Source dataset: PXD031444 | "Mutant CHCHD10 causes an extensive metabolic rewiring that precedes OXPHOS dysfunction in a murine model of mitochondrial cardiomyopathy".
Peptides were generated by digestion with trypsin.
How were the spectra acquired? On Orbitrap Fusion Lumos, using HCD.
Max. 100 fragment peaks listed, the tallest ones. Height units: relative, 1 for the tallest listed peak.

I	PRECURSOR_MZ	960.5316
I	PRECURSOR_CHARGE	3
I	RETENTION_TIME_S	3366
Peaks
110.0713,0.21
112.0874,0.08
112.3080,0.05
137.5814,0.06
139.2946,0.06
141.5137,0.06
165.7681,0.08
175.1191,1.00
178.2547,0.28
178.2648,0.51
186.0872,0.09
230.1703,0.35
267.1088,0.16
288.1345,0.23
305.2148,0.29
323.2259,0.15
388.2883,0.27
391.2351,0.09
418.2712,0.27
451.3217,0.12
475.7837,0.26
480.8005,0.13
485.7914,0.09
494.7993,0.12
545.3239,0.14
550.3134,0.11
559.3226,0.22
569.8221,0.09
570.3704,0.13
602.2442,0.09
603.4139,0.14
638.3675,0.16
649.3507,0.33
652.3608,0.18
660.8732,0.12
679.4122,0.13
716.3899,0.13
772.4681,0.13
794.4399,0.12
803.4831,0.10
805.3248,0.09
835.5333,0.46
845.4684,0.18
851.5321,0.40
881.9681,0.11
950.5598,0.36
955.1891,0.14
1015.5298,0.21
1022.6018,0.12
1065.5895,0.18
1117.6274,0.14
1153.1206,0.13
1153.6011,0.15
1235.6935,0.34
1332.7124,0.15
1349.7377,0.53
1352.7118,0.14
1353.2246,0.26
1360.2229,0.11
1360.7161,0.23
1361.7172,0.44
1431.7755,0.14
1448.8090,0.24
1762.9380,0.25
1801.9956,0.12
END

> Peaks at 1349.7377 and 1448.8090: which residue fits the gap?
The gap is 99.0713, which matches valine (V), residue mass 99.0684.

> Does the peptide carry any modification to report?
Yes, it bears a TMTpro tag on K5 and a TMTpro tag on K17.

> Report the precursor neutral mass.
The m/z less the proton mass (1.00728), all multiplied by 3, is 2878.573 Da.

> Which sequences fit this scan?
1. FTGIK[TMTpro]HEWQVNGLDDIK[TMTpro]DR [99%]

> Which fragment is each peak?
175.1191: y1 | 835.5333: y4 | 418.2712: y4^2 | 950.5598: y5 | 475.7837: y5^2 | 1065.5895: y6 | 1235.6935: y8 | 1349.7377: y9 | 1448.8090: y10 | 1762.9380: y12 | 881.9681: y12^2 | 851.5321: b5 | 494.7993: b6^2 | 1117.6274: b7 | 559.3226: b7^2 | 652.3608: b8^2 | 1431.7755: b9 | 716.3899: b9^2 | 1353.2246: b18^2 | 1332.7124: y9-NH3 | 288.1345: b3-H2O | 485.7914: b6-H2O^2 | 550.3134: b7-H2O^2 | 267.1088: int. HE | 570.3704: int. K[TMTpro]H | 603.4139: int. GIK[TMTpro] | 110.0713: imm(H) | 112.0874: imm(R-NH3) | 305.2148: intact tag

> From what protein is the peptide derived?
Cofilin-2 (Cfl2, P45591), residues 128 to 146.

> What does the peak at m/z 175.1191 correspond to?
m/z 175.1191 is identified as y1, representing the last residue (R), charge 1+.